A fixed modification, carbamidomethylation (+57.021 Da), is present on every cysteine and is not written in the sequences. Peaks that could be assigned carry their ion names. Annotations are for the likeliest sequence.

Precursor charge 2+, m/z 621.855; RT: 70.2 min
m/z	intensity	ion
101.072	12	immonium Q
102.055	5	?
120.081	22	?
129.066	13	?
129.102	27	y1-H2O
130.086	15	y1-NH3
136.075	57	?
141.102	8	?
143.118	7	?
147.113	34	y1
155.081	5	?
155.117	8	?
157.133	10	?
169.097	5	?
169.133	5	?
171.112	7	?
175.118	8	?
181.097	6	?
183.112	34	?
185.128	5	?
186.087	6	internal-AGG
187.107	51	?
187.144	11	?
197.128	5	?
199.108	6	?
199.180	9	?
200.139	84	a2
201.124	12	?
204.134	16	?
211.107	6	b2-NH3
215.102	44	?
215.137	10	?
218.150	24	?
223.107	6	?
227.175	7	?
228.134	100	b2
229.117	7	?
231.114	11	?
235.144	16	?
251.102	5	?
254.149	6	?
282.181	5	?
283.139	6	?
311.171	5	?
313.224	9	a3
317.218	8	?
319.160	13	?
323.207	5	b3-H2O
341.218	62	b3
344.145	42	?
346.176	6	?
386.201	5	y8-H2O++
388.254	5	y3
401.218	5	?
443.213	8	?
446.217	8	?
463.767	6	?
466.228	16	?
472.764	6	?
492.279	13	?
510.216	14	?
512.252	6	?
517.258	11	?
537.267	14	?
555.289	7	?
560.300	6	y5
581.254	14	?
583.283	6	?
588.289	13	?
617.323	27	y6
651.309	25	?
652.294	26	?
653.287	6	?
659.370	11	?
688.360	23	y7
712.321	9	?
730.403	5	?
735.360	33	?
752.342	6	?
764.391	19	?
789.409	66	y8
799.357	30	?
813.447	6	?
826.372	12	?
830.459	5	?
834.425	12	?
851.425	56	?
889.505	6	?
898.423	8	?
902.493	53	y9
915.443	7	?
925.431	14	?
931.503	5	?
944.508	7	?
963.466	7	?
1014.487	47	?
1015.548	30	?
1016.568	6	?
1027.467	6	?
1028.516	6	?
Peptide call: NLLLTAGGDQLK (0.99)
Mods: none
Molecular formula: C54H95N15O18
Explained intensity: 33%
Bonds covered: 8 of 11
Neutral mass: 1241.695 Da
Residues whose order the peaks leave open: N1-L2, G8-D9, Q10-L11

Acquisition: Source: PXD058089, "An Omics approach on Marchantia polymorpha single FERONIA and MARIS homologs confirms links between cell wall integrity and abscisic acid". The sample was sourced from Marchantia polymorpha. Recorded for this sample: run type: fraction series; material: thallus with rhizoids; pooled conditions: Tak-1, Tak-2, Mpfer-1, Mpmri-1; extract: strong cation exchange fractionation; fraction: SCX fraction 5. The proteins were cleaved with trypsin. How were the spectra acquired? On Q Exactive Plus, using HCD.